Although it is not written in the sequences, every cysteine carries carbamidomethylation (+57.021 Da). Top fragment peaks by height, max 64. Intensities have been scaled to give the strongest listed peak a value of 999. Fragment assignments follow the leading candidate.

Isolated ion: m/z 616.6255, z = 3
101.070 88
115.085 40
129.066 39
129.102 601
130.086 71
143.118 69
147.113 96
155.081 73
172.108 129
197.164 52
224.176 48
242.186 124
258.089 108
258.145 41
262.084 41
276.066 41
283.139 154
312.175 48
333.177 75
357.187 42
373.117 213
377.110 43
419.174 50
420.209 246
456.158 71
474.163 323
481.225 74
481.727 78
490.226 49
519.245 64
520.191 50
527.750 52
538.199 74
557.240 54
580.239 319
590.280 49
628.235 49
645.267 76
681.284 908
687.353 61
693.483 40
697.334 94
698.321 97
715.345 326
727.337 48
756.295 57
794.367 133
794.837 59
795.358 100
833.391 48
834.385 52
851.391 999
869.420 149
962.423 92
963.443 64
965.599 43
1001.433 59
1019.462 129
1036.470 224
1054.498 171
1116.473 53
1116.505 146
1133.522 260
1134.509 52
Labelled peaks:
147.113  y1
333.177  y3
420.209  y4
580.239  y5
681.284  y6
794.367  y7
851.391  y8
490.226  y9++
1036.470  y10
1133.522  y11
242.186  b2
715.345  b6
869.420  b8
1054.498  b10
527.750  b10++
129.102  y1-H2O
130.086  y1-NH3
258.145  y2-H2O
962.423  y9-NH3
481.225  y9-H2O++
1116.505  y11-NH3
794.837  y15-H2O++
224.176  b2-H2O
697.334  b6-H2O
698.321  b6-NH3
687.353  a6
155.081  int(PG)
258.089  int(PC)
262.084  int(TC)
276.066  int(CD)
283.139  int(PGQ)
373.117  int(PCD)
377.110  int(CDT)
474.163  int(PCDT)
628.235  int(PCDTPG)
101.070  Q immonium
481.727  y9-H2O++ isotope
Ranked matches:
* KLPCDTPGQGLTCSGEK - confident, 99%
Modifications: only the fixed ones
Chemical formula: C75H126N22O28S2
Mass error: -0.4 ppm
Explained intensity: 80%
Backbone bonds with an ion: 11 of 16
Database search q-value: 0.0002
Measured neutral mass: 1846.855 Da
Residues the ladder does not order: K1-L2, P3-T6, G15-E16

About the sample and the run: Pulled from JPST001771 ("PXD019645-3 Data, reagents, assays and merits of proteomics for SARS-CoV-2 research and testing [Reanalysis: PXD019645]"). Experimental condition: material: cells. Cleavage enzyme: trypsin. What were the spectra measured on? Orbitrap Fusion Lumos.